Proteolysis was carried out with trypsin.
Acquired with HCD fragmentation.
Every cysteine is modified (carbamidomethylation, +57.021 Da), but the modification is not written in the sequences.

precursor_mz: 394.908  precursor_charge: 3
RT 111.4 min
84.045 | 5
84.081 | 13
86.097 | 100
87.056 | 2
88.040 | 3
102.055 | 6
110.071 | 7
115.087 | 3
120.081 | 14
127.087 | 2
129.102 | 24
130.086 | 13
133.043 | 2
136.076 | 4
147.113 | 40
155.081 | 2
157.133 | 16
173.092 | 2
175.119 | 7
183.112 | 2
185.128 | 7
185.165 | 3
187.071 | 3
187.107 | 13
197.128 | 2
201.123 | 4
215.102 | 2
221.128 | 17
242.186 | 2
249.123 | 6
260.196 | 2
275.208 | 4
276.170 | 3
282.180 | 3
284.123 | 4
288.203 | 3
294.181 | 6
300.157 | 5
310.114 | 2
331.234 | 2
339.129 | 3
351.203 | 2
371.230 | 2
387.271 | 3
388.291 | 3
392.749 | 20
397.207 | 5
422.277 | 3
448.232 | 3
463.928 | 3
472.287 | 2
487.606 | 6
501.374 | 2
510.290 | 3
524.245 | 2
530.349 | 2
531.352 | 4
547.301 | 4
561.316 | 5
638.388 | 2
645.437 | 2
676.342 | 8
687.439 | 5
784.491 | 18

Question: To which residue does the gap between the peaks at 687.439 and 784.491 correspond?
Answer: The distance between the peaks is 97.052, which fits the residue mass of proline (P), 97.053.

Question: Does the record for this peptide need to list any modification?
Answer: No modifications to list.

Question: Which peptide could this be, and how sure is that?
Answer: LADVPGEILKK
How sure: confident, 99%
Next best: none close

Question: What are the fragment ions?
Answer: Imm-E-H2O at 84.045 | Imm-K-NH3 at 84.081 | Imm-L/I at 86.097 | Imm-D at 88.040 | Imm-E at 102.055 | internal-PG-CO at 127.087 | y1-H2O at 129.102 | y1-NH3 at 130.086 | y1 at 147.113 | internal-PG at 155.081 | a2 at 157.133 | b2 at 185.128 | internal-AD at 187.071 | internal-DV-CO at 187.107 | internal-VP at 197.128 | internal-DV at 215.102 | internal-LK at 242.186 | y2 at 275.208 | internal-PGE at 284.123 | b3 at 300.157 | y3 at 388.291 | y7++ at 392.749 | internal-PGEI at 397.207 | y4 at 501.374 | b10-NH3++ at 510.290 | internal-PGEILK at 638.388 | y6 at 687.439 | y7 at 784.491

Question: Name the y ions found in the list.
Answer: y1, y2, y3, y4, y6 and y7.

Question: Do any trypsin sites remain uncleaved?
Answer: Missed cleavages: 1; C-terminal to K10.

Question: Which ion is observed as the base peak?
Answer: At m/z 86.097 the ion is Imm-L/I, which denotes the immonium ion of leucine or isoleucine.

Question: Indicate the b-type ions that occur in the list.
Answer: b2 and b3.